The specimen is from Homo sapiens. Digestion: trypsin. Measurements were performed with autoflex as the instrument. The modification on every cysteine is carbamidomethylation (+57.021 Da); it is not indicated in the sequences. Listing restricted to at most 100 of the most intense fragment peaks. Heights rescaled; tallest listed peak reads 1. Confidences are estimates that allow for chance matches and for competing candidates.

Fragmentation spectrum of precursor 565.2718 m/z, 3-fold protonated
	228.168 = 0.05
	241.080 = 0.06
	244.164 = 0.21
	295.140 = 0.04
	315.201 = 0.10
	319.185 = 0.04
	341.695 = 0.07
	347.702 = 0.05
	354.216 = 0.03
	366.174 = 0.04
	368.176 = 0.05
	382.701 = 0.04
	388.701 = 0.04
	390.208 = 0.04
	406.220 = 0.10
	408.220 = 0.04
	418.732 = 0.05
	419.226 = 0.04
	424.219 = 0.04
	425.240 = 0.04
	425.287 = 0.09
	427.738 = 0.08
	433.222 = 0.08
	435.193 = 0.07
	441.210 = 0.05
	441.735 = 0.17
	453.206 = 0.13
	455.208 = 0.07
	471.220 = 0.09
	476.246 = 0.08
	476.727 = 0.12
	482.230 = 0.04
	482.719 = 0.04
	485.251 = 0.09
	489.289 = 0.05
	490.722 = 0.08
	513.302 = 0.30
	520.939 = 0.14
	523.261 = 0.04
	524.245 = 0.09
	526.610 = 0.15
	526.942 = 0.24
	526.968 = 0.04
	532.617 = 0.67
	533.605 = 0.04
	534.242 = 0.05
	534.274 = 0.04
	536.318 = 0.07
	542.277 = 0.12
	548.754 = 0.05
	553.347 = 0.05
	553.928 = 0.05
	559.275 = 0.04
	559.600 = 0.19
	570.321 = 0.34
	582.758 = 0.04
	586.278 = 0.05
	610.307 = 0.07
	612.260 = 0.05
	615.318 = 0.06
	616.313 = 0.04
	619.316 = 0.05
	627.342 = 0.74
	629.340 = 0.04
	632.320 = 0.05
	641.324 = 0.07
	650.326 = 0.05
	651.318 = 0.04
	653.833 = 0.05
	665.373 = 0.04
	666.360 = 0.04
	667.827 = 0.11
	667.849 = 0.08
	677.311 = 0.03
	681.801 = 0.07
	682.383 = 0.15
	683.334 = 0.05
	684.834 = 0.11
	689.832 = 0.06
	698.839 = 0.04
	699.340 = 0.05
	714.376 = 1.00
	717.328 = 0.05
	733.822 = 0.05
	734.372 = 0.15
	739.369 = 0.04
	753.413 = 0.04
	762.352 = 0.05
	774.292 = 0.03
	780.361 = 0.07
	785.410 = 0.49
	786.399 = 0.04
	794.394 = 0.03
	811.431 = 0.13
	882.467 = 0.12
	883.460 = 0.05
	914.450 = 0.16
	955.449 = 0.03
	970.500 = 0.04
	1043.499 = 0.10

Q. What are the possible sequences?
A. KVS[Phospho]KQEEASGGPTAPK
Estimated confidence: 99%

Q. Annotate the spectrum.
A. b2 at 228.17 | y2 at 244.16 | y3 at 315.20 | b6-H3PO4^2 at 341.70 | b7-H3PO4^2 at 406.22 | b4-H3PO4 at 425.29 | b8-H3PO4^2 at 441.74 | b7^2 at 455.21 | b9-H3PO4^2 at 485.25 | b8^2 at 490.72 | y5 at 513.30 | b4 at 523.26 | precursor-H3PO4^3 at 532.62 | b9^2 at 534.24 | b11-H3PO4^2 at 542.28 | b5-H3PO4 at 553.35 | precursor-H2O^3 at 559.28 | precursor-NH3^3 at 559.60 | y6 at 570.32 | y12^2 at 586.28 | y7 at 627.34 | b13-H3PO4^2 at 641.32 | y13^2 at 650.33 | b5 at 651.32 | b13-NH3^2 at 681.80 | b6-H3PO4 at 682.38 | y14-H3PO4^2 at 684.83 | y8 at 714.38 | y14^2 at 733.82 | y15-H3PO4^2 at 734.37 | b6-H2O at 762.35 | b6 at 780.36 | y9 at 785.41 | b7-H3PO4 at 811.43 | b8-H3PO4 at 882.47 | y10 at 914.45 | y11 at 1043.50

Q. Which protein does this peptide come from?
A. Vasodilator-stimulated phosphoprotein (VASP, P50552), residues 237 to 252.

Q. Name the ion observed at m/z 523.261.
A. At m/z 523.261 the ion is b4, which denotes the first 4 residues (KVSK), charge 1+.

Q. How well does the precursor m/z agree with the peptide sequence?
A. The theoretical m/z is 565.2767, which gives an error of -8.7 ppm.